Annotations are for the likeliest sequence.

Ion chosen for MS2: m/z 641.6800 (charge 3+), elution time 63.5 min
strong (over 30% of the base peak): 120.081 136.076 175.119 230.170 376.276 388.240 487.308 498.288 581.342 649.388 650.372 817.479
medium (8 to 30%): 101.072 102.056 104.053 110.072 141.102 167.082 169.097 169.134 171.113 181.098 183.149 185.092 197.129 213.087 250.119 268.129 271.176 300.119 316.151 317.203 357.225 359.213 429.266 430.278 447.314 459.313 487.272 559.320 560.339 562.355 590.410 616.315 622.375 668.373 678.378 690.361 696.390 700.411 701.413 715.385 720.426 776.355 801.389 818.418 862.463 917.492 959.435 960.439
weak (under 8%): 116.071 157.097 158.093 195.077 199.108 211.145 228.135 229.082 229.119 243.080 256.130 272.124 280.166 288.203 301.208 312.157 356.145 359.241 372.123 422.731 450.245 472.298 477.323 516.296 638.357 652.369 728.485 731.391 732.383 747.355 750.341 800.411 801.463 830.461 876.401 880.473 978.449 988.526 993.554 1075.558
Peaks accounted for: 175.119 [y(1) +R] | 288.203 [y(2) +L] | 359.241 [y(3) +A] | 430.278 [y(4) +A] | 559.320 [y(5) +E] | 280.166 [y(5)^2] | 690.361 [y(6) +M] | 818.418 [y(7) +Q] | 917.492 [y(8) +V] | 988.526 [y(9) +A] | 1075.558 [y(10) +S] | 317.203 [b(1) +[TMT6plex]-S] | 388.240 [b(2) +A] | 487.308 [b(3) +V] | 650.372 [b(4) +Y] | 158.093 [y(1)-NH3] | 271.176 [y(2)-NH3] | 800.411 [y(7)-H2O] | 801.389 [y(7)-NH3] | 450.245 [y(8)-H2O^2] | 830.461 [b(6)-H2O] | 459.313 [a(3)] | 622.375 [a(4)] | 272.124 [internal EAA] | 101.072 [Imm-Q] | 102.056 [Imm-E] | 104.053 [Imm-M] | 136.076 [Imm-Y] | 230.170 [intact tag]
Match: [TMT6plex]-SAVYPTSAVQMEAALR
Chance of being right: 0.99
Runners-up: none
Mods: a TMT 6/10/11-plex tag on the N-terminus
Matched intensity: 41%
Cleavages seen: 14 of 15
Another precursor seems to contribute: [TMT6plex]-GAEEMETVIPVDVM[Oxidation]R [z=3] - 487.272 [b(3)] | 616.315 [b(4)] | 747.355 [b(5)] | 876.401 [b(6)]

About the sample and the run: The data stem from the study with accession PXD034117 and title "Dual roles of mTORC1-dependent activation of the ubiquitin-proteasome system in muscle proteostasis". The sample is from Mus musculus. Experimental condition: material: skeletal muscle. Protein digestion was performed with trypsin. MS used: Q Exactive HF.